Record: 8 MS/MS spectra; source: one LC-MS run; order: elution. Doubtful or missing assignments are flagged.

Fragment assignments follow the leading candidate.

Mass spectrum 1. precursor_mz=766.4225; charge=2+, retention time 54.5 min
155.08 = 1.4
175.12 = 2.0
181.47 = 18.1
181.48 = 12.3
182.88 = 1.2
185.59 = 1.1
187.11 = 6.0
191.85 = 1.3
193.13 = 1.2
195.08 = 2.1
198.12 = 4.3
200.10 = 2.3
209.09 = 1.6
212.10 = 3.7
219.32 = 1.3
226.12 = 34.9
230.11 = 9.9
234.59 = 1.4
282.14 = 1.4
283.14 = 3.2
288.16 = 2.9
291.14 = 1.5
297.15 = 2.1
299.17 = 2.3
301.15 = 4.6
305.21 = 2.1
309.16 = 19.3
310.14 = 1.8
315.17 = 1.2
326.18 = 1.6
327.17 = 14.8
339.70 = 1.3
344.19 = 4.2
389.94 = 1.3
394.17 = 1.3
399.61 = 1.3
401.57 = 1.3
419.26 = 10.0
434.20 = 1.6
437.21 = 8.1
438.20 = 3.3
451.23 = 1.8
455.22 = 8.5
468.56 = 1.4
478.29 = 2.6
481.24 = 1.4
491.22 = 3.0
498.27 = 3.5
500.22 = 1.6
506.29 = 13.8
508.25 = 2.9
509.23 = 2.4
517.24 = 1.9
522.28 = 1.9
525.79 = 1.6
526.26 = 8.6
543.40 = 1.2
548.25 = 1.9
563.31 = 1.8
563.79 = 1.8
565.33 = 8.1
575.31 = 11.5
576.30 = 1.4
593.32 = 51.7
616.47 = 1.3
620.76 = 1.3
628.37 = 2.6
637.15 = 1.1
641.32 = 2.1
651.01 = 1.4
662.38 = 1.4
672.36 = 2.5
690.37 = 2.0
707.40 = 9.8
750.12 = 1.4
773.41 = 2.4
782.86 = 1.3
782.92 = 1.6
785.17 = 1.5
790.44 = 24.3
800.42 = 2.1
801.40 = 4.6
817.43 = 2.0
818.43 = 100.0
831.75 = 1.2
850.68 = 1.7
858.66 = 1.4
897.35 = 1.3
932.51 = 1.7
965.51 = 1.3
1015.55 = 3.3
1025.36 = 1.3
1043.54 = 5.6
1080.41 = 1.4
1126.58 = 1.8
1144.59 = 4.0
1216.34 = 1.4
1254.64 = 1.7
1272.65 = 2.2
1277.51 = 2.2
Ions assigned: no ion series assigned
Possible peptides: none found

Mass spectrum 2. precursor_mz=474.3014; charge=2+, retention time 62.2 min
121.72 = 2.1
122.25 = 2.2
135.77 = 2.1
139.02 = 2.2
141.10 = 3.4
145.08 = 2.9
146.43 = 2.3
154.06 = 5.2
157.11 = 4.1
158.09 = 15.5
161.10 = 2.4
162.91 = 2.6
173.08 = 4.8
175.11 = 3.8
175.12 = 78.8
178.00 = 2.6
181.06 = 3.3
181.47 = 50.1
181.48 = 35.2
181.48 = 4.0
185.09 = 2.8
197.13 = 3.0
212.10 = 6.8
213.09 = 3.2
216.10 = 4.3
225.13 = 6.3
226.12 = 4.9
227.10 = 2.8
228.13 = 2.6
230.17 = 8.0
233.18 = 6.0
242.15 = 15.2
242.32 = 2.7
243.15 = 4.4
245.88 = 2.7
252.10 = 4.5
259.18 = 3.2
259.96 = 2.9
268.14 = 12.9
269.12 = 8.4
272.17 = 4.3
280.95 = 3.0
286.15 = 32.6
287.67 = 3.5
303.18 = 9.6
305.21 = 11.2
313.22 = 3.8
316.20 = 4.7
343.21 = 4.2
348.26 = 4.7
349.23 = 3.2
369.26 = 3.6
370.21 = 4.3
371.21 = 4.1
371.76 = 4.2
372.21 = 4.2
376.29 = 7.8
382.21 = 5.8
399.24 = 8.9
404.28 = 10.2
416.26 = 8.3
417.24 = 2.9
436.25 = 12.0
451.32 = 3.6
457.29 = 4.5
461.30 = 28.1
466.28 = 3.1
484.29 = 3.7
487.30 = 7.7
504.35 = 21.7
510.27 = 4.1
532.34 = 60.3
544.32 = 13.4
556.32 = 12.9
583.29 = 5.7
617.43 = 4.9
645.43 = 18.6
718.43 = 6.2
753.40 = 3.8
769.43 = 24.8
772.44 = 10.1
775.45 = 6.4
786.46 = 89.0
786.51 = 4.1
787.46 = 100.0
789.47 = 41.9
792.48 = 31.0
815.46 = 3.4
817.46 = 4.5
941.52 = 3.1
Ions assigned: no ion series assigned
Possible peptides: unidentified

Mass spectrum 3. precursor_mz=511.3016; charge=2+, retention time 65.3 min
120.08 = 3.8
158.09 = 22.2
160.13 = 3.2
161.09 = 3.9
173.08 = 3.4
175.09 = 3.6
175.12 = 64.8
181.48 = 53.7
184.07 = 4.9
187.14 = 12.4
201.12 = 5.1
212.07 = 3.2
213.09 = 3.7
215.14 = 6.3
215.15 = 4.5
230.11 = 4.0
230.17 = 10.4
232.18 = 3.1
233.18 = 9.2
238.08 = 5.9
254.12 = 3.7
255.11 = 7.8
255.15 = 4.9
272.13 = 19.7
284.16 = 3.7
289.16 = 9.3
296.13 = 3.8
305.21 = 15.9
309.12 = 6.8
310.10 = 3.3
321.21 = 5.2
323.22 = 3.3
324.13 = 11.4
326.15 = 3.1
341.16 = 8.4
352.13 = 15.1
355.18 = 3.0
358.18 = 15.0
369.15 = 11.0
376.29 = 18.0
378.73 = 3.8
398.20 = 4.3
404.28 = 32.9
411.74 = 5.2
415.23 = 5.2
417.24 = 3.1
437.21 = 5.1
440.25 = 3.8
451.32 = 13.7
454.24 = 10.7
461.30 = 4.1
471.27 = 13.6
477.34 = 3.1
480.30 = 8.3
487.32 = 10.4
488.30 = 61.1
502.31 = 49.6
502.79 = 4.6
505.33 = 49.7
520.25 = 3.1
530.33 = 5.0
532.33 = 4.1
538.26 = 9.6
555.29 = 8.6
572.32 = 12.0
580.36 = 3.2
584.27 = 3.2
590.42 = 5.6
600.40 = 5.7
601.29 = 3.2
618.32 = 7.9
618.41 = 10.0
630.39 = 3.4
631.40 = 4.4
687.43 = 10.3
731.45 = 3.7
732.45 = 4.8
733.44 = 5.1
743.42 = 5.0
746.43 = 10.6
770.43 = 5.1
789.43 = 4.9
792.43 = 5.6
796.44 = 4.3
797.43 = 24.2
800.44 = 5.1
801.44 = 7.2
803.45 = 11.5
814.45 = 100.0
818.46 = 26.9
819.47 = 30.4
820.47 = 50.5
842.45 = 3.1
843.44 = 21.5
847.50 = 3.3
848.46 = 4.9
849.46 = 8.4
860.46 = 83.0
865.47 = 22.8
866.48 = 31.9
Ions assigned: no ion series assigned
Possible peptides: no reliable match

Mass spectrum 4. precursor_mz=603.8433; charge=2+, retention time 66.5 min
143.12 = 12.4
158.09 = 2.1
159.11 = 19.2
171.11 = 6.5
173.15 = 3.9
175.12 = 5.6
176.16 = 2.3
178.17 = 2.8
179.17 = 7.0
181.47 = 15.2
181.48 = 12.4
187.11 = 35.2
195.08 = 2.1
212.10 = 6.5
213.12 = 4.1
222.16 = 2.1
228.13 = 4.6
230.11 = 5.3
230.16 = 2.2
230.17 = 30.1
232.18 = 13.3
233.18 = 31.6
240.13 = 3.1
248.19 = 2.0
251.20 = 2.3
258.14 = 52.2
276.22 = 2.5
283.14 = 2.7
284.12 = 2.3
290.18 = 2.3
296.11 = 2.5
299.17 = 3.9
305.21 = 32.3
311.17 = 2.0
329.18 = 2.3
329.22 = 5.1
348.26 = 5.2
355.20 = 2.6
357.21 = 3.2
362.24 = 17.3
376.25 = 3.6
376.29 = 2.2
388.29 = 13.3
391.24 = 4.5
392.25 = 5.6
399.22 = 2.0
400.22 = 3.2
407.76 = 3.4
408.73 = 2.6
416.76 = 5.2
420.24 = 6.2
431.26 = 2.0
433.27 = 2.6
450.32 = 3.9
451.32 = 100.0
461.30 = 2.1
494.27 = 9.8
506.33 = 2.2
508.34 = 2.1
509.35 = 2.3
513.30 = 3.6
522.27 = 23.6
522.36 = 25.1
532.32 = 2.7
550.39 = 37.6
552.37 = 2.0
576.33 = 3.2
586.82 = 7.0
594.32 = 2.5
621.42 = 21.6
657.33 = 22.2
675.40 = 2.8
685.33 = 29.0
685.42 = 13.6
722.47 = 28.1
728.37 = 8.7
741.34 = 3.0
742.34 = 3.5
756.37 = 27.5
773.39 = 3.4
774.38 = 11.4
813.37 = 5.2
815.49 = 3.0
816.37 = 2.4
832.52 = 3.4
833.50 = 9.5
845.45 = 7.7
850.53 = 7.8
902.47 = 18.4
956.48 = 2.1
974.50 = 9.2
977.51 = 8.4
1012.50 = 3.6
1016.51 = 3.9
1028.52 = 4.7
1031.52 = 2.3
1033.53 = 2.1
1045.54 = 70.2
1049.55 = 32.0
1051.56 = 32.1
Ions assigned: no ion series assigned
Possible peptides: not identified

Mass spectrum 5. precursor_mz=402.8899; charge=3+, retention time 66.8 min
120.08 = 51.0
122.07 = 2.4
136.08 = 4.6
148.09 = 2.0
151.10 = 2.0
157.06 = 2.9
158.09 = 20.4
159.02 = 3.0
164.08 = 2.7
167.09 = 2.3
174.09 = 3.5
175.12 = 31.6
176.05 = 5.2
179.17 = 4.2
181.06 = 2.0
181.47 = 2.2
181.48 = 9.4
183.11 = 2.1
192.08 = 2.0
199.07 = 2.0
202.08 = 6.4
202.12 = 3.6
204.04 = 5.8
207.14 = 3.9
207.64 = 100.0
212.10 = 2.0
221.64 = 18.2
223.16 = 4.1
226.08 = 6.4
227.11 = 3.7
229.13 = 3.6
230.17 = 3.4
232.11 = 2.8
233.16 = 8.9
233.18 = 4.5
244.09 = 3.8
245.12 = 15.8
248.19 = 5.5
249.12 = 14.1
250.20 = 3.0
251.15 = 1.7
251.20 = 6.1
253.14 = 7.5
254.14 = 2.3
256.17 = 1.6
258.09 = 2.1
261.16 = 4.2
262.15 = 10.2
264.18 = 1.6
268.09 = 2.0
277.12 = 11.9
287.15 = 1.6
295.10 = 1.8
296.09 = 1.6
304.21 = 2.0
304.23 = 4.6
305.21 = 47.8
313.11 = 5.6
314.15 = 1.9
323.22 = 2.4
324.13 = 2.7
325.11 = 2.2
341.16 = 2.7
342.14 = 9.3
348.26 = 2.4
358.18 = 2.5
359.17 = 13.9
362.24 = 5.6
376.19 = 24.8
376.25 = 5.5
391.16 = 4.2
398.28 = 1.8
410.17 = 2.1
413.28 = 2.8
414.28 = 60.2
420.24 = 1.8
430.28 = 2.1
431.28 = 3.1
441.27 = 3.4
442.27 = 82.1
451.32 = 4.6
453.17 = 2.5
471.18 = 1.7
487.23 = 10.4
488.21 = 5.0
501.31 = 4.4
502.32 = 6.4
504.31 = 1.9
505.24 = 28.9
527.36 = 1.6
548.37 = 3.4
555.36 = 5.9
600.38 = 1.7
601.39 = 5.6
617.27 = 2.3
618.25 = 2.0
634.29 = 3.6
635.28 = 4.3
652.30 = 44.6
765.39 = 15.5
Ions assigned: y1 +R (175.12), y2 +S (262.15), y3 +N (376.19), y4 +E (505.24), y5 +F (652.30), y6 +L (765.39), b1 +(tmtpro)-H (442.27), b1^2 (221.64), b2 +L (555.36), y1-NH3 (158.09), y2-NH3 (245.12), y3-H2O (358.18), y3-NH3 (359.17), y4-H2O (487.23), y4-NH3 (488.21), y5-H2O (634.29), y5-NH3 (635.28), a1 (414.28), a2 (527.36), internal NS-CO (174.09), internal NS (202.08), internal EN-H2O (226.08), internal LF-CO (233.16), internal EN (244.09), internal FE-CO (249.12), internal LF (261.16), internal FE (277.12), internal FEN (391.16), imm F (120.08), tag ion (305.21)
Possible peptides:
#1 (tmtpro)-HLFENSR (very likely)
Explained intensity: 63%; Residues the ladder does not order: none

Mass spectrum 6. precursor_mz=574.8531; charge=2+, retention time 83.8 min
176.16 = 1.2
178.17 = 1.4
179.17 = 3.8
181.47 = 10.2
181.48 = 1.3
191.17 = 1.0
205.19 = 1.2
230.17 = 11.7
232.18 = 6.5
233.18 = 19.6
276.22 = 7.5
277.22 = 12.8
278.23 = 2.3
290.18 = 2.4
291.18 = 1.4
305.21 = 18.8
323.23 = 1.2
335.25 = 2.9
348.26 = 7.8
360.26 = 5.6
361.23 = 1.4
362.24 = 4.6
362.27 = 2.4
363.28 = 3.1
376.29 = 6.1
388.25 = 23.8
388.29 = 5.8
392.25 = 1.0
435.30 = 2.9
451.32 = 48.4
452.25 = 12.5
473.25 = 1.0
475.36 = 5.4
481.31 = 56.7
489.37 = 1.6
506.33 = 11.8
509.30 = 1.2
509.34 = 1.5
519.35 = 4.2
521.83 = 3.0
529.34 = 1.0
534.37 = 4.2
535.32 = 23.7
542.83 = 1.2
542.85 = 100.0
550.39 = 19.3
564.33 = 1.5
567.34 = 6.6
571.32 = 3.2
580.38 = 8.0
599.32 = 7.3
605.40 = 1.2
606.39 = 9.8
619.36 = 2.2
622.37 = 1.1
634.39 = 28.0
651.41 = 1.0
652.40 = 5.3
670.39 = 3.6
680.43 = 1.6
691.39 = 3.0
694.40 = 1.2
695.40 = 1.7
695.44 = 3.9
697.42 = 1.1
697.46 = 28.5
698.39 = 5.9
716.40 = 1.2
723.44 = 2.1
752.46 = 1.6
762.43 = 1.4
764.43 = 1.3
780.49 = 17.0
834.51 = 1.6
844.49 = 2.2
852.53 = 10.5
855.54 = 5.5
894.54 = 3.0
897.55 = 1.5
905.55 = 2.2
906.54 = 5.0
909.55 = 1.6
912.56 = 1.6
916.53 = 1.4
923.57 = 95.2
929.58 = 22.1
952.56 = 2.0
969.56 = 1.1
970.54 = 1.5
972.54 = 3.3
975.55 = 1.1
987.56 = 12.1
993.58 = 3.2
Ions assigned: no ion series assigned
Possible peptides: not identified

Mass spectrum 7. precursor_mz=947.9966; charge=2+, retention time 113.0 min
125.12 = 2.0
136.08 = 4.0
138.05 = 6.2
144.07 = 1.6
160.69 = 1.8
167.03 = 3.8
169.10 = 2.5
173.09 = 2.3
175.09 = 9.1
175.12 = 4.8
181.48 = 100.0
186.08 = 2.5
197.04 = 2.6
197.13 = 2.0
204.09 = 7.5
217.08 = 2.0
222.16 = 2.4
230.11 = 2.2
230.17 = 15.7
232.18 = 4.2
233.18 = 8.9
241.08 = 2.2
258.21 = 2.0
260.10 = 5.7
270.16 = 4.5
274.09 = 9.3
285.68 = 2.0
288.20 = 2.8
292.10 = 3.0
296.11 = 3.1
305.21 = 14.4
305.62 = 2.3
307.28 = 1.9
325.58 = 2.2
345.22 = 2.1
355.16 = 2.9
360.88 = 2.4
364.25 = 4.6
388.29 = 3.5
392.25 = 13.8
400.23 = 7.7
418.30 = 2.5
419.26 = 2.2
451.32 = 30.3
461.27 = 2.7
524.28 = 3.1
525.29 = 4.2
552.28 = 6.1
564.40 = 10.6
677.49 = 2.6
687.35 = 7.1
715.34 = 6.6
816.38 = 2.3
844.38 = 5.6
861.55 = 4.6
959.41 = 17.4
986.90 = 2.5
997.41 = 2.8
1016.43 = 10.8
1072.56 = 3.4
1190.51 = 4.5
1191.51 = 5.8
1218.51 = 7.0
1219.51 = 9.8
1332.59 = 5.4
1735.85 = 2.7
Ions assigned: no ion series assigned
Possible peptides: no confident match

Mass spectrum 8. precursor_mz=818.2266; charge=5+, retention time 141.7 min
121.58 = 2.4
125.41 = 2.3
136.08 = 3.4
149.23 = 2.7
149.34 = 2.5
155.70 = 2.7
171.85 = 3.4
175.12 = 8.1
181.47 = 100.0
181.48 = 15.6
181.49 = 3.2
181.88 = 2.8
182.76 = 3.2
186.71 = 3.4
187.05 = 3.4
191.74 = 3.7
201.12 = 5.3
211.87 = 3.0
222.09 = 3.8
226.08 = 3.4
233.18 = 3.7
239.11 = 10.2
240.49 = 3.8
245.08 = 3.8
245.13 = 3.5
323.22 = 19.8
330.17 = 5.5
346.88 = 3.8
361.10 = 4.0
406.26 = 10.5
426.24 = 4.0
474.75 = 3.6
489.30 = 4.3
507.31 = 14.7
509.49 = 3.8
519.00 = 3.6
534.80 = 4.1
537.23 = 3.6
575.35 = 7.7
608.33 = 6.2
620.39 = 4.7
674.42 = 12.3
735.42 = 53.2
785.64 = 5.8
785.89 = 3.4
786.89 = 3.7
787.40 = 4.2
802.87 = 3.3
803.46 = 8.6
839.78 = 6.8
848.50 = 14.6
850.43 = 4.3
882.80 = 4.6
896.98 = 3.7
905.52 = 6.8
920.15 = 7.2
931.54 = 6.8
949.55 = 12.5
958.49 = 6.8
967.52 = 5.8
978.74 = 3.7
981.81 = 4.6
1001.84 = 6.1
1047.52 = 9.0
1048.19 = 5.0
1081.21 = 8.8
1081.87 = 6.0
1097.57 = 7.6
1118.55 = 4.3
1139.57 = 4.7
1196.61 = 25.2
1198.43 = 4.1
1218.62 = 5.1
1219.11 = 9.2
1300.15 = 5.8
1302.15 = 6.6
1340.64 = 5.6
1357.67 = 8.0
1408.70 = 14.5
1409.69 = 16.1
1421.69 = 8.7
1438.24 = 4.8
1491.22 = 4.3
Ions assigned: no ion series assigned
Possible peptides: no peptide assigned

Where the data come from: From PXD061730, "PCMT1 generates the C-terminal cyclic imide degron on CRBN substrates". Organisms in this study: Homo sapiens and Mus musculus. Recorded for this sample: run type: fraction series; material: hippocampus; tmt channels: wild type and Crbn knockout mice (4 each); fraction: 10. For digestion, trypsin was used. For these measurements the instrument was Orbitrap Eclipse and fragmentation was done by HCD.